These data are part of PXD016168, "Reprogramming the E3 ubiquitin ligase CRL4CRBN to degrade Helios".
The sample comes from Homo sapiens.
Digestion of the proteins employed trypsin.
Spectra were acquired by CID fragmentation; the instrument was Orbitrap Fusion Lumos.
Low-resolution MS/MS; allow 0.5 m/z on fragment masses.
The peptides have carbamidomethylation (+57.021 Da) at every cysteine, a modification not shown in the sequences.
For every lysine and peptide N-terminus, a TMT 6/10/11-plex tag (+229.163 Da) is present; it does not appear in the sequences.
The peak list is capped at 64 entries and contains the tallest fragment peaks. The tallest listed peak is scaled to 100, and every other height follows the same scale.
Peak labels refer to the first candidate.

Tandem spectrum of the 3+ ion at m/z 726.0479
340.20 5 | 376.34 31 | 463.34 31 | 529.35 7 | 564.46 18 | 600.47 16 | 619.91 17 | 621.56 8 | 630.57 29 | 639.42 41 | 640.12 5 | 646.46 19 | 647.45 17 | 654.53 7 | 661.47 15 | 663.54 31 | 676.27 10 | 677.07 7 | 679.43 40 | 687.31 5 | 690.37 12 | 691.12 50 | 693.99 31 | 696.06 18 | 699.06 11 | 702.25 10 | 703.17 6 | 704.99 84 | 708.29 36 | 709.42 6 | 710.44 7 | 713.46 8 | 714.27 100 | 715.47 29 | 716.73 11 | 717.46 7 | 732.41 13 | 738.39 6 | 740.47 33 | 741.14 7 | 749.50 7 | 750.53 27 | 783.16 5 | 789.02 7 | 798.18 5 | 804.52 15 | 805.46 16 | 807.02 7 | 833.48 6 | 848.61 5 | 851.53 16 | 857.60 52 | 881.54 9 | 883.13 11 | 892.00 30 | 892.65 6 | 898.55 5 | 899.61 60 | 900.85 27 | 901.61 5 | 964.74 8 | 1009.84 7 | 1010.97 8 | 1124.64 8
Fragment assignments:
- y1, 376.34
- y2, 463.34
- b2, 529.35
- y3, 564.46
- b3, 600.47
- b9 2+, 619.91
- y10-H2O 2+, 630.57
- y10 2+, 639.42
- b10-H2O 2+, 654.53
- y4-H2O, 661.47
- b10 2+, 663.54
- y4, 679.43
- b11-H2O 2+, 704.99
- b11 2+, 714.27
- y5-H2O, 732.41
- b12-H2O 2+, 740.47
- b12 2+, 749.50
- y5, 750.53
- y13 2+, 789.02
- b13 2+, 807.02
- y6-H2O, 833.48
- b14-H2O 2+, 848.61
- y6, 851.53
- b14 2+, 857.60
- b15-H2O 2+, 892.00
- b6, 899.61
- b8, 1124.64
Best match: WIADPSPQNSTADTSK
Probability: 99%
Mods: only the fixed ones | Share of listed intensity explained: 62% | Backbone bonds with an ion: 11 of 15 | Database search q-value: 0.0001 | Protein match: 3-hydroxy-3-methylglutaryl-coenzyme A reductase (HMGCR, P04035) | Protein positions: 273-288 | Neutral mass: 2175.122 Da | Order taken from the database: W1-I2, D4-S6, P7-Q8